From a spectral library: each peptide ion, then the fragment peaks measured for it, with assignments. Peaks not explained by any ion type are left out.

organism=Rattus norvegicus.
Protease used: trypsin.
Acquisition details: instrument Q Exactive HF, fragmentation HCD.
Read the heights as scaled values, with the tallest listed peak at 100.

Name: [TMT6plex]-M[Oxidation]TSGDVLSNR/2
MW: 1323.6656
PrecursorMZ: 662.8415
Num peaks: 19
158.092 1 y1-NH3
175.119 6 y1
230.171 5 tag ion
272.136 2 y2-NH3
359.168 1 y3-NH3
377.204 1 b1
588.348 9 y5
630.842 100 parent-CH4SO++
653.839 2 parent-H2O++
654.335 2 parent-NH3++
673.337 7 b5-CH4SO
737.335 3 b5
760.402 1 y7
772.405 2 b6-CH4SO
836.398 2 b6
847.429 5 y8
885.487 2 b7-CH4SO
931.454 1 y9-NH3
948.477 3 y9
How sure: 0.99